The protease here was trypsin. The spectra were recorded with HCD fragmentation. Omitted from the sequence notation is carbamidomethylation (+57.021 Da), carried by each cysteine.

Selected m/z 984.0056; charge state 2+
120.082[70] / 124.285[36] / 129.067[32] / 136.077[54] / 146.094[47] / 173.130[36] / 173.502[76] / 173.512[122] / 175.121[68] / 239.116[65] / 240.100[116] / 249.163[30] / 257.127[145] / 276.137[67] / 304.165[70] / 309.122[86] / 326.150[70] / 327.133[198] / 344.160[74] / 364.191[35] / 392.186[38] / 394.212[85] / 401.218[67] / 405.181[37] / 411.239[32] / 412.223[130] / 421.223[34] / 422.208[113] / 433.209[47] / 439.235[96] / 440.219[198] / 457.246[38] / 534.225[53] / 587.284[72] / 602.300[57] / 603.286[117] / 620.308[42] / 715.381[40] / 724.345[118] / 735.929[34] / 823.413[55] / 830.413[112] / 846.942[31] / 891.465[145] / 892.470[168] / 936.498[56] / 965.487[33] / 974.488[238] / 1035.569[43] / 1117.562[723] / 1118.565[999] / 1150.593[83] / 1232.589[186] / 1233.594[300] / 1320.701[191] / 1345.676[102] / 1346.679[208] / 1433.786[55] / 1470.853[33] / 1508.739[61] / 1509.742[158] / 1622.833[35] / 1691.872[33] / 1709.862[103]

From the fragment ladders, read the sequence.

The uncharged mass of the precursor at m/z 984.0056 (2+) is 1965.997 Da.

y series, read from the C-terminus, beginning at water plus a proton (19.018):
y1 175.121: +156.103 = R
y2 304.165: +129.044 = E
y3 401.218: +97.053 = P
y ion 587.284: +186.066 = a gap consistent with W, or A + D, or E + G
y ion 724.345: +137.061 = H
y ion 823.413: +99.068 = V
y ion 936.498: +113.085 = L/I
y ion 1035.569: +99.071 = V
y ion 1150.593: +115.024 = D
y ion 1320.701: +170.108 = a gap consistent with A + V, or G + L/I
y ion 1433.786: +113.085 = L/I
y ion 1691.872: +258.086 = tentatively E + E
From the last y ion up to MH+: 275.13 = a gap consistent with F + Q, or K + M(+15.99)

In the b series, reading runs from the N-terminus and begins at a proton (1.007):
b2 276.137: +275.130 = a gap consistent with F + Q, or K + M(+15.99)
b3 405.181: +129.044 = E
b4 534.225: +129.044 = E

From these steps alone: [275.130 Da]EEL[170.108 Da]DVLVH[186.066 Da]PER. Leu and Ile weigh the same, so both are written L.

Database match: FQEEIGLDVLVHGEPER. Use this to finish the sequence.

275.130 Da is FQ, whose residues add up to 275.127.
170.108 Da is GL, whose residues add up to 170.106.
186.066 Da is GE, whose residues add up to 186.064.
Total: 1965.980 Da calculated, 1965.997 Da from the precursor.

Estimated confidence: 0.99
Fragment annotation: 120.082 -> imm F | 175.121 -> y1 | 276.137 -> b2 | 304.165 -> y2 | 401.218 -> y3 | 405.181 -> b3 | 534.225 -> b4 | 587.284 -> y5 | 724.345 -> y6 | 823.413 -> y7 | 936.498 -> y8 | 1035.569 -> y9 | 1150.593 -> y10 | 1320.701 -> y12 | 1433.786 -> y13 | 1691.872 -> y15